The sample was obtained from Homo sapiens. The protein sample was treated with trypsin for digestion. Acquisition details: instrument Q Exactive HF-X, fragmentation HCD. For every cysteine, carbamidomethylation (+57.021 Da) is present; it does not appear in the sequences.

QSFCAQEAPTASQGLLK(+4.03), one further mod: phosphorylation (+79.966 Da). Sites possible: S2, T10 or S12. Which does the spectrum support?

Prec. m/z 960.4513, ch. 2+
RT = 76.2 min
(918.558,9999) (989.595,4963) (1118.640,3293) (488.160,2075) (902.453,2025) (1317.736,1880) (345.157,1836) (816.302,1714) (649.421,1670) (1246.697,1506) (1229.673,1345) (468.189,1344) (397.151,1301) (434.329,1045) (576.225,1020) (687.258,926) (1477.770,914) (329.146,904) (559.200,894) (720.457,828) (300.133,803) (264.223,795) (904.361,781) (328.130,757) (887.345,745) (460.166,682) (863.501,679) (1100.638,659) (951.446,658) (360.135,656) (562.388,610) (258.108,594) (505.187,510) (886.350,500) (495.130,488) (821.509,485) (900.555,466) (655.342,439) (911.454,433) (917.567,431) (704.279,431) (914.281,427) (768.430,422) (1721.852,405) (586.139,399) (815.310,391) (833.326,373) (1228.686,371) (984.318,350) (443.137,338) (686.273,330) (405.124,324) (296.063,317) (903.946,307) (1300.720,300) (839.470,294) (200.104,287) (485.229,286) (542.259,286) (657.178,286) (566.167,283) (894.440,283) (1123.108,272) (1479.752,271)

Result: site S2, QS(+79.97)FCAQEAPTASQGLLK(+4.03). It is S2, and not T10, that fits y_9+ at 918.558, y_10+ at 989.595 and y_11+ at 1118.640. The assignment to S2 agrees with y_9+ at 918.558, y_10+ at 989.595 and y_11+ at 1118.640, while the assignment to S12 does not.

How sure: 99%
Fragment annotation:
- 264.223: y_2+
- 434.329: y_4+
- 562.388: y_5+
- 649.421: y_6+
- 720.457: y_7+
- 821.509: y_8+
- 918.558: y_9+
- 989.595: y_10+
- 1118.640: y_11+
- 1246.697: y_12+
- 1317.736: y_13+
- 1477.770: y_14+
- 296.063: b_2+
- 443.137: b_3+
- 900.555: y_9-H2O+
- 1100.638: y_11-H2O+
- 1228.686: y_12-H2O+
- 1229.673: y_12-NH3+
- 1300.720: y_13-NH3+
- 345.157: b_3-H3PO4+
- 505.187: b_4-H3PO4+
- 586.139: b_4-NH3+
- 576.225: b_5-H3PO4+
- 657.178: b_5-NH3+
- 704.279: b_6-H3PO4+
- 833.326: b_7-H3PO4+
- 914.281: b_7-NH3+
- 904.361: b_8-H3PO4+
- 911.454: precursor-H3PO4++
- 951.446: precursor-H2O++
- 200.104: internal AQ
- 258.108: internal QE
- 329.146: internal AQE
- 360.135: internal CAQ
- 542.259: internal PTASQG